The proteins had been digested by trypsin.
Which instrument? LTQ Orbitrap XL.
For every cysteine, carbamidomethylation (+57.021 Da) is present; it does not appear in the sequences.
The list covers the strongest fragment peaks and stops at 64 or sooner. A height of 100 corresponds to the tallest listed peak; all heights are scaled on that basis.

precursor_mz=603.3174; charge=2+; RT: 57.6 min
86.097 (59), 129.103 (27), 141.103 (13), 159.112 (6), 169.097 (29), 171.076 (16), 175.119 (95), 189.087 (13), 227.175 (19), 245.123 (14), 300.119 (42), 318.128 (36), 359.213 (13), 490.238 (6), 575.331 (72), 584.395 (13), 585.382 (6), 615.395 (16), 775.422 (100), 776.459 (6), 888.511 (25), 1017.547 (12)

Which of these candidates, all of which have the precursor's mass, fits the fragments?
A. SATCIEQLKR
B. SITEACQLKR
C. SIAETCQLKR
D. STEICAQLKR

Final answer: D, STEICAQLKR. Ion matches (b and y): 1 for A, 2 for B, 1 for C and 7 for D.

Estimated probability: 99%
Marked peaks:
  775.422 y6+
  175.119 y1+
  86.097 Imm-L/I
  300.119 b3-H2O+
  318.128 b3+
  888.511 y7+
  615.395 y5+
  171.076 b2-H2O+
  189.087 b2+
  1017.547 y8+